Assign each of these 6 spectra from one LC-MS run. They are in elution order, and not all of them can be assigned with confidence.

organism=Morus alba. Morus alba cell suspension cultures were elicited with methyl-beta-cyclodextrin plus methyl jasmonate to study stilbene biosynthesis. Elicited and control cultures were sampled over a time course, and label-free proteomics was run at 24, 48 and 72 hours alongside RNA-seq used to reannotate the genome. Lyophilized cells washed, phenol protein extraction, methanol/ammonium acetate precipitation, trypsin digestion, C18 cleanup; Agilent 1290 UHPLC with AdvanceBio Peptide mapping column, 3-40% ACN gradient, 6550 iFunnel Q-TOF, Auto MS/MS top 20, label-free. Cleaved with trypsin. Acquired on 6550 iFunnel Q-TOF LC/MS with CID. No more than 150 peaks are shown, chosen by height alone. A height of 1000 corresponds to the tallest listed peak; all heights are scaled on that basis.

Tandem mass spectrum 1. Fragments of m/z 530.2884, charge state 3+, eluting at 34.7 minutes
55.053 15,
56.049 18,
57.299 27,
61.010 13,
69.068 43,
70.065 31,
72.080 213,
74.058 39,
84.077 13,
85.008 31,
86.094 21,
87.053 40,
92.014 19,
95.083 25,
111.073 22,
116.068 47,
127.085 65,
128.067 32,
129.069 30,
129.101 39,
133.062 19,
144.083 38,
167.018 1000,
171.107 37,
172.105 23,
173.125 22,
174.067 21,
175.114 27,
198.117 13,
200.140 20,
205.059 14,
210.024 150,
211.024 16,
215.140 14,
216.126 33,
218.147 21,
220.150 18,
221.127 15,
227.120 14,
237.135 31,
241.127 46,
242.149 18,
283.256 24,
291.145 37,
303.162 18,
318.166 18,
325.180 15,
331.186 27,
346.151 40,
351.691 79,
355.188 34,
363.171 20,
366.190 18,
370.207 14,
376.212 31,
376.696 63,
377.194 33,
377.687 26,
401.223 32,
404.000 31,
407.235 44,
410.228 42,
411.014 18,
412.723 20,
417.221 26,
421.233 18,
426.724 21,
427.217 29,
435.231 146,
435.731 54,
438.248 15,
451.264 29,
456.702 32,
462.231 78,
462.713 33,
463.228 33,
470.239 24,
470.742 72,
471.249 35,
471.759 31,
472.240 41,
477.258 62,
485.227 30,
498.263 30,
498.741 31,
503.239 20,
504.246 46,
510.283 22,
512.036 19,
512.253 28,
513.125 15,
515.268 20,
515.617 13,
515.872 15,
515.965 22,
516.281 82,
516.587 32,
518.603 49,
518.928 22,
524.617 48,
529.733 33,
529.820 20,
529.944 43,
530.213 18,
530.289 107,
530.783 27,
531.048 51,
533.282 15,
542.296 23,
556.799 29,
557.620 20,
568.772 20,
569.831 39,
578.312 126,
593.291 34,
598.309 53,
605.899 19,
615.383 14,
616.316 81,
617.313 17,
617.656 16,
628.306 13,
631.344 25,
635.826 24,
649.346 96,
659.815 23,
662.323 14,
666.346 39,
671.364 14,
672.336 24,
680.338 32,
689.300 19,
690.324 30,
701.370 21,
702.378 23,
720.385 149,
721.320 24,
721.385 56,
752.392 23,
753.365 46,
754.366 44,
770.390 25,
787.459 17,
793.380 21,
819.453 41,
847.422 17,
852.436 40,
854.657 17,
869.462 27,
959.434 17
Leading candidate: HVFGASK[+43.0058]VAATASTAK (prob. 90%)
Precursor mass error: +4.1 ppm
Fragment assignments:
72.080	imm. V
129.101	y1-H2O
200.140	y2-H2O
218.147	y2
237.135	b2
242.149	int VAA
291.145	b6-H2O(2+)
325.180	y7(2+)
351.691	y8-H2O(2+)
366.190	b3-H2O
376.696	b7-H2O(2+)
377.194	b7-H2O(2+) iso1
401.223	y9-H2O(2+)
410.228	y9(2+)
426.724	b8-NH3(2+)
435.231	b8(2+)
435.731	b8(2+) iso1
462.231	b9-NH3(2+)
470.742	b9(2+)
471.249	b9(2+) iso1
477.258	y5
512.253	b5
524.617	precursor-NH3(3+)
556.799	b11(2+)
578.312	y6
631.344	y7-H2O
635.826	b13(2+)
649.346	y7
702.378	y8-H2O
720.385	y8
721.385	y8 iso1
752.392	b7-H2O
753.365	b7-NH3
754.366	b7-NH3 iso1
770.390	b7
819.453	y9
852.436	b8-NH3
869.462	b8

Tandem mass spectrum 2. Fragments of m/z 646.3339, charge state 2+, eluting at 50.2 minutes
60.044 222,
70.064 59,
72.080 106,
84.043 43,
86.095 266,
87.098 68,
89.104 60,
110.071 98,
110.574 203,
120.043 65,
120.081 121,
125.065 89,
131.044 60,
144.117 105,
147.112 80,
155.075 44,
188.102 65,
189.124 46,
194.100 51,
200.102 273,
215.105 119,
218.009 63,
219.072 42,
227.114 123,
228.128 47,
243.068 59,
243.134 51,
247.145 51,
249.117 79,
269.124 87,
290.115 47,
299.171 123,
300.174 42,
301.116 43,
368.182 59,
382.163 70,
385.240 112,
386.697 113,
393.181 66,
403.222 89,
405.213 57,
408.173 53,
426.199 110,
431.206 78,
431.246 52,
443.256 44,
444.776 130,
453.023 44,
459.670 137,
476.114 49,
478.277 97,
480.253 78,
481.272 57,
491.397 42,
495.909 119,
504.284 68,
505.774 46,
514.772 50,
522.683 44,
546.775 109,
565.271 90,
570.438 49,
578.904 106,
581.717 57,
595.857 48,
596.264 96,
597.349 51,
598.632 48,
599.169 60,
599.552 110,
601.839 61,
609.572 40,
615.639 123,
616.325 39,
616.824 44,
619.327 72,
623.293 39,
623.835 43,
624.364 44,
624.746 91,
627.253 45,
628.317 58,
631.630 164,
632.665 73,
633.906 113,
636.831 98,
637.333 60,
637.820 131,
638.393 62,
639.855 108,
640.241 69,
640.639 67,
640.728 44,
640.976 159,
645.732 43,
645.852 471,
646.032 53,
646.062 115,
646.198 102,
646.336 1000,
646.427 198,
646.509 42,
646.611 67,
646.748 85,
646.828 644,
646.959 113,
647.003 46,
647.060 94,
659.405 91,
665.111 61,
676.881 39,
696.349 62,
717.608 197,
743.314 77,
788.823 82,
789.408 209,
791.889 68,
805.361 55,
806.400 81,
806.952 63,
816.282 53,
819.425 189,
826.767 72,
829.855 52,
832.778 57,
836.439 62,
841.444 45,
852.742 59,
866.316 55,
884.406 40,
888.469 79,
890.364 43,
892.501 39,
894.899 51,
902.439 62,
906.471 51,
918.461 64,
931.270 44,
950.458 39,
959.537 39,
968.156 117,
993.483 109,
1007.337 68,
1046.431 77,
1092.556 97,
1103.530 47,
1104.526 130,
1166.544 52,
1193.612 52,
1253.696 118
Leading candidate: none found

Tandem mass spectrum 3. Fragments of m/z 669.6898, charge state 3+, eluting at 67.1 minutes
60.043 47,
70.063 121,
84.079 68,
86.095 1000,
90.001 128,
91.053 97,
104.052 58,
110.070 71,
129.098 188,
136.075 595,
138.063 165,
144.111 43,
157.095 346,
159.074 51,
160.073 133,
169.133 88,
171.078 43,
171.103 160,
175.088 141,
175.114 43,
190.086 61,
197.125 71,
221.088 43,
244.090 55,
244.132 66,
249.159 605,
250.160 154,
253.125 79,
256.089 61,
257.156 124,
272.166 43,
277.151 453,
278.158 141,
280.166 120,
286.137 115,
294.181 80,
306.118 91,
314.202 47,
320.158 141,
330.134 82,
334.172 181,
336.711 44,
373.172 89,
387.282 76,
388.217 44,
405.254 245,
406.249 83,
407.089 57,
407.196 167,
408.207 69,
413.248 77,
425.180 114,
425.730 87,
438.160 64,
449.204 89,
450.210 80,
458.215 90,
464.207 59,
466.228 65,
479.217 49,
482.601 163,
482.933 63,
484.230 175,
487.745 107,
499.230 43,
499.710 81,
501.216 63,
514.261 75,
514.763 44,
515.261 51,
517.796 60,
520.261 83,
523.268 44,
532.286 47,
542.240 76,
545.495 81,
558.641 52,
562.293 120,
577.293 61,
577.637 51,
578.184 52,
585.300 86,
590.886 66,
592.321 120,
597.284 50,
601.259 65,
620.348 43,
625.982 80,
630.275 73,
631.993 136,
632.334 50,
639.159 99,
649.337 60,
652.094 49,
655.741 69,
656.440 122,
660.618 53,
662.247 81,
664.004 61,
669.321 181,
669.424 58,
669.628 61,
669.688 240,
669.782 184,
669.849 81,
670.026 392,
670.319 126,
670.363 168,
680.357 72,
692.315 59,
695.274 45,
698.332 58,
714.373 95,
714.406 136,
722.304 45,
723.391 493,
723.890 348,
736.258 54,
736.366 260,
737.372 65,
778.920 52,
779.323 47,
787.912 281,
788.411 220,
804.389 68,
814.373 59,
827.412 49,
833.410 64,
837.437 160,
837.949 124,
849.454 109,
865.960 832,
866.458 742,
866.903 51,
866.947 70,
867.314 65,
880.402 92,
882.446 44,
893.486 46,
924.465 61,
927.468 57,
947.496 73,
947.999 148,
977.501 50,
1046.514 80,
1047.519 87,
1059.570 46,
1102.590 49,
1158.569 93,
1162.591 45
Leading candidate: LYGVEPVESAILSGGKPGPH (prob. 99%)
Precursor mass error: +0.1 ppm
Fragment assignments:
70.063	imm. P
84.079	imm. K-NH3
86.095	imm. L/I
110.070	imm. H
136.075	imm. Y
157.095	int GV
159.074	int SA
169.133	int PV-CO
197.125	int PV
249.159	a2
250.160	a2 iso1
253.125	y2
277.151	b2
286.137	int GVE
320.158	int YGV
334.172	b3
407.196	y4
449.204	int YGVE
562.293	b5
577.637	y18(3+)
592.321	y6
631.993	y19(3+)
632.334	y19(3+) iso1
649.337	y7
664.004	precursor-NH3(3+)
669.688	precursor(3+)
670.026	precursor(3+) iso1
670.363	precursor(3+) iso2
714.373	y15-H2O(2+)
723.391	y15(2+)
723.890	y15(2+) iso1
736.366	y8
737.372	y8 iso1
787.912	y16(2+)
788.411	y16(2+) iso1
837.437	y17(2+)
849.454	y9
865.960	y18(2+)
866.458	y18(2+) iso1
947.496	y19(2+)
947.999	y19(2+) iso1
1102.590	y12-H2O

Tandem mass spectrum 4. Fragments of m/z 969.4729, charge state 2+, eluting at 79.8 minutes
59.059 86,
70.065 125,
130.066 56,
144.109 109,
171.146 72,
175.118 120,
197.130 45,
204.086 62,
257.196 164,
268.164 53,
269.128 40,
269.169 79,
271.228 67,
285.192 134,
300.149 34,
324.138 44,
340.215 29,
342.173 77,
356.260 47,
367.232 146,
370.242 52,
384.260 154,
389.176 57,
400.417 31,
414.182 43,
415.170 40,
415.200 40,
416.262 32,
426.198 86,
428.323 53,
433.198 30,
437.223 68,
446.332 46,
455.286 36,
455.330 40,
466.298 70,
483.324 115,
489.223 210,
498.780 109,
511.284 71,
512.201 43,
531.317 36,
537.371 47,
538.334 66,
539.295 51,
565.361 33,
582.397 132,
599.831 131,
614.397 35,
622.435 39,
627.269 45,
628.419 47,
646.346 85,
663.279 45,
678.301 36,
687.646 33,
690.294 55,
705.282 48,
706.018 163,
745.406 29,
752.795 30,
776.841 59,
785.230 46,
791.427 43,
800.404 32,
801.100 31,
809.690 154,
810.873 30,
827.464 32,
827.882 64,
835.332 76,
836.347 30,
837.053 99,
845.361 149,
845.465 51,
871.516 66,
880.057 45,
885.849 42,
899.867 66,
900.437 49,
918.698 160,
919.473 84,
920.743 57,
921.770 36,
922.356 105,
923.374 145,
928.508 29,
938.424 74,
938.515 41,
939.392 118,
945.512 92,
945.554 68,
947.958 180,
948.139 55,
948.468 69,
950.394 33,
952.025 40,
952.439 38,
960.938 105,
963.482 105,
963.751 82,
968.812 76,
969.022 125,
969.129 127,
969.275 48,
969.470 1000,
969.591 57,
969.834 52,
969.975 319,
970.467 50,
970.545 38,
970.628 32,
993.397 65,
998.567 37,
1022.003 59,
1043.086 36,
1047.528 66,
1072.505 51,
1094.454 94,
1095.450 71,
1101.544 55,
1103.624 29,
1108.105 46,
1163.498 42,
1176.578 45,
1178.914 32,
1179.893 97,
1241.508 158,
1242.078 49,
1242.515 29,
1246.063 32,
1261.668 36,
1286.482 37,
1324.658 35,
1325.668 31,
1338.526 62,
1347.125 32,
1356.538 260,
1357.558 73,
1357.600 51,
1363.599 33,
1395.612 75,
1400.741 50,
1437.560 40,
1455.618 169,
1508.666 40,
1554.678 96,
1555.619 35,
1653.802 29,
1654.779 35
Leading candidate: K[+43.0058]LVVVDFTASWC[+57.0215]GPC[+57.0215]R (prob. 80%); else [+43.0058]-KLVVVDFTASWC[+57.0215]GPC[+57.0215]R (prob. 10%)
These differ only in where the modification sits.
Fragment assignments (top candidate):
70.065	imm. P
175.118	y1
257.196	a2
268.164	b2-NH3
285.192	b2
356.260	a3
367.232	b3-NH3
384.260	b3
415.170	y3-NH3
455.330	a4
466.298	b4-NH3
483.324	b4
489.223	y4
565.361	b5-NH3
582.397	b5
827.464	b7-NH3
835.332	y6
922.356	y7
928.508	b8-NH3
945.554	b8
960.938	precursor-NH3(2+)
969.470	precursor(2+)
969.975	precursor(2+) iso1
993.397	y8
998.567	b9-H2O
1094.454	y9
1095.450	y9 iso1
1103.624	b10
1241.508	y10
1242.515	y10 iso1
1338.526	y11-H2O
1356.538	y11
1455.618	y12
1554.678	y13

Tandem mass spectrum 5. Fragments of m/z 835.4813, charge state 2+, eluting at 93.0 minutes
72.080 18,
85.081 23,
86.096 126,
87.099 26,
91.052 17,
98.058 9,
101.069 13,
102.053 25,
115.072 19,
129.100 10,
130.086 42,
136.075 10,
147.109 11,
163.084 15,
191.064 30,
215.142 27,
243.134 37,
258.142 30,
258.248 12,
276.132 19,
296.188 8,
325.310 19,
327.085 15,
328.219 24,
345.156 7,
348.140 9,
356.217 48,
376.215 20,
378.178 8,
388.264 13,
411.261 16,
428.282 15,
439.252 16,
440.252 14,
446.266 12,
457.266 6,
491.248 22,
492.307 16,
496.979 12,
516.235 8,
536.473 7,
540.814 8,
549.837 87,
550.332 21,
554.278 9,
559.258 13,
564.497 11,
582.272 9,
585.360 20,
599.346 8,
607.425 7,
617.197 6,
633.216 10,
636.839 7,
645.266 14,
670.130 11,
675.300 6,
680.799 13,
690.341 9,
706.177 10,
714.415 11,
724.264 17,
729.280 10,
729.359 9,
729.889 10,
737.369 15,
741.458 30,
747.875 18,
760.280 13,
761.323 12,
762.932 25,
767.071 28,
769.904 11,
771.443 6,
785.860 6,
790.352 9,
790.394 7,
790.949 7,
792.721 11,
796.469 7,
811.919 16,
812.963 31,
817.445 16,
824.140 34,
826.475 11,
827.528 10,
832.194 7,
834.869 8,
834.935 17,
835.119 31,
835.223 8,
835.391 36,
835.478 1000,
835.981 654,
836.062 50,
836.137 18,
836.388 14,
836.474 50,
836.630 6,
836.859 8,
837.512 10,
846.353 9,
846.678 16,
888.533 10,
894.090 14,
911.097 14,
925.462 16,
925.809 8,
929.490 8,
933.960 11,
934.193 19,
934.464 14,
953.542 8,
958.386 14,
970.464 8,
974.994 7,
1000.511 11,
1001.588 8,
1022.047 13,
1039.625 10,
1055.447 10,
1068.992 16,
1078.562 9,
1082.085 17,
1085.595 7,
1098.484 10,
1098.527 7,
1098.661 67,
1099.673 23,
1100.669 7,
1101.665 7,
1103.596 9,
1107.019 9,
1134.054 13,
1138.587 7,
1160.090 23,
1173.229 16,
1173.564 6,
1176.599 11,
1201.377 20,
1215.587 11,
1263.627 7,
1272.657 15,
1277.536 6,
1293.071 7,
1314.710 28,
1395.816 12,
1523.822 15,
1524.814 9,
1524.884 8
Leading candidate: unknown

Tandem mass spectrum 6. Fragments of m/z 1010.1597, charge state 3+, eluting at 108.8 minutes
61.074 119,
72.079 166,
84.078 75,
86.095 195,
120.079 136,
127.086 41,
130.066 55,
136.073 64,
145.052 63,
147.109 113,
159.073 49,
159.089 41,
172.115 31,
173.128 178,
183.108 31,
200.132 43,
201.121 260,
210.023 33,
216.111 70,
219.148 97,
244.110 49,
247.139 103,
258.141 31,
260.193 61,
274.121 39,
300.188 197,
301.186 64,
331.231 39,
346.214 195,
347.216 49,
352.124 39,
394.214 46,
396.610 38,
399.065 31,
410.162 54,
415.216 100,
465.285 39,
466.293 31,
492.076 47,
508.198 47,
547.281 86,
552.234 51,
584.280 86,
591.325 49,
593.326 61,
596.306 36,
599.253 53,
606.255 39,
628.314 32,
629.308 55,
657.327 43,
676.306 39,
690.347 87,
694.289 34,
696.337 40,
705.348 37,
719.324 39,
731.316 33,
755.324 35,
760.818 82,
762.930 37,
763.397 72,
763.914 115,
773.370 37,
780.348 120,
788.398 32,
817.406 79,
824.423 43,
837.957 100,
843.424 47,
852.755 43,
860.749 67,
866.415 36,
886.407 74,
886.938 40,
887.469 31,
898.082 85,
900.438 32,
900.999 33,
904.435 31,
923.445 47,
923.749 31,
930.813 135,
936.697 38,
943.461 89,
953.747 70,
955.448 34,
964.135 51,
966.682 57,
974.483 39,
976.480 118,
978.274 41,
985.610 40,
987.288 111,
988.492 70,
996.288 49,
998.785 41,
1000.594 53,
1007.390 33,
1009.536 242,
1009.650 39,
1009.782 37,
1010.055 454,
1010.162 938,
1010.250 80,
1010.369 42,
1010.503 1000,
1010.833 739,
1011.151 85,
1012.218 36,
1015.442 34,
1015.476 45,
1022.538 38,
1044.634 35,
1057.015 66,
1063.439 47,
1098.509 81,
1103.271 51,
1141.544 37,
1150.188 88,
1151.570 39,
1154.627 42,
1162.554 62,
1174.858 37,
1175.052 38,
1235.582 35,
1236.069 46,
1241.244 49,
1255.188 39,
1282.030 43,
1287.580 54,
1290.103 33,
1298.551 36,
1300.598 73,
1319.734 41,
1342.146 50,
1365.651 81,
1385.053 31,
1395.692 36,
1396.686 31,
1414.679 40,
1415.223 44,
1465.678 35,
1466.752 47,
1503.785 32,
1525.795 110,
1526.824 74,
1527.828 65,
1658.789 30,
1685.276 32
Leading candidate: TVVMQSTIGDLIDPAGWAEWDKDFALK, carrying a sodium ion in place of a proton (+21.982 Da) at an undetermined site (prob. 40%); else another sequence or form (prob. 60%)
Fragment assignments:
72.079	imm. V
86.095	imm. L/I
120.079	imm. F
159.089	imm. W
173.128	a2
201.121	b2
260.193	y2
300.188	b3
331.231	y3
593.326	y5
628.314	b6-H2O
629.308	b6-NH3
696.337	y11-NH3(2+)
817.406	y14(2+)
843.424	b8-NH3
866.415	y15-NH3(2+)
900.438	b9-NH3
976.480	y26(3+)
1010.162	precursor(3+)
1010.503	precursor(3+) iso1
1010.833	precursor(3+) iso2
1022.538	y8
1141.544	y20(2+)
1151.570	y9
1235.582	y22(2+)
1395.692	b13
1396.686	b13 iso1
1414.679	y25(2+)
1465.678	y12